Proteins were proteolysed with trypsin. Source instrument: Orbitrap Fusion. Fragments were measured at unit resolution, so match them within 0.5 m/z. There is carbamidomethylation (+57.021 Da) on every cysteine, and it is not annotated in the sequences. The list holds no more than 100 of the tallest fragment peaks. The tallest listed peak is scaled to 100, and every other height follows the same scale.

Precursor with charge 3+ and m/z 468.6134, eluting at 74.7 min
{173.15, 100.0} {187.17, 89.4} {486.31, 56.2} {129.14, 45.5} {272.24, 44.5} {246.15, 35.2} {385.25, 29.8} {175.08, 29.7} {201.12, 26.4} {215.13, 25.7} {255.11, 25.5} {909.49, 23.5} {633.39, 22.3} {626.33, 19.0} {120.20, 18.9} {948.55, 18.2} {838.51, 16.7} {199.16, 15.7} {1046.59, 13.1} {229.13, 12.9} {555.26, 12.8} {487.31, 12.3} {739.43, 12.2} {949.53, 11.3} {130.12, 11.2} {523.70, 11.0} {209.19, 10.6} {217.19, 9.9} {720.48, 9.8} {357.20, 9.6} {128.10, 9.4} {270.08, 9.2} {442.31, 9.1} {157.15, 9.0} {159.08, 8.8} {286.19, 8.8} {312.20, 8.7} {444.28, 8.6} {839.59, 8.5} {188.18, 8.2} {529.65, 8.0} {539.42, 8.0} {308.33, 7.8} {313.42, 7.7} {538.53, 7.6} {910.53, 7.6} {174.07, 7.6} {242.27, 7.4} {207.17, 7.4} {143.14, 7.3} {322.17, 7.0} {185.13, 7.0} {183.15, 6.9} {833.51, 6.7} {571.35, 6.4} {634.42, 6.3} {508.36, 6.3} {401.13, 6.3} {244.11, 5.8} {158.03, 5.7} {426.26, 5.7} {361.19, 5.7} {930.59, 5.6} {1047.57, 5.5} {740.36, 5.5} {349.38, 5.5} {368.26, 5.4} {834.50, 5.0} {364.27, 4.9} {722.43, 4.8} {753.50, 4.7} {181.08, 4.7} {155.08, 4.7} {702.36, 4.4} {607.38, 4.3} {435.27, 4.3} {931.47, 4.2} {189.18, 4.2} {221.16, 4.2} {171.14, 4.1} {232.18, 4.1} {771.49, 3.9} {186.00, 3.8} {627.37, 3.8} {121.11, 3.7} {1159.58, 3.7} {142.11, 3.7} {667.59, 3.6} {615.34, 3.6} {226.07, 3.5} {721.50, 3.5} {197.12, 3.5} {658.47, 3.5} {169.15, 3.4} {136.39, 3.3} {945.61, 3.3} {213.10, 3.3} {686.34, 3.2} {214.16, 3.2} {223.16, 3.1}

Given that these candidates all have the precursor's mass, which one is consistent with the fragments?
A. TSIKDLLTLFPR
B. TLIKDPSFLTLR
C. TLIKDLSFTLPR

Candidate C. b and y ions with a match: 9 for A, 11 for B and 18 for C.

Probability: 99%
Explained peaks: 120.20 = immonium F, 157.15 = y1-H2O, 175.08 = y1, 187.17 = a2, 197.12 = b2-H2O, 215.13 = b2, 255.11 = y2-NH3, 272.24 = y2, 286.19 = b5(2+), 368.26 = y3-NH3, 385.25 = y3, 486.31 = y4, 487.31 = y4 M+1, 571.35 = b5, 633.39 = y5, 634.42 = y5 M+1, 702.36 = y6-H2O, 720.48 = y6, 721.50 = y6 M+1, 753.50 = b7-H2O, 771.49 = b7, 833.51 = y7, 948.55 = y8, 949.53 = y8 M+1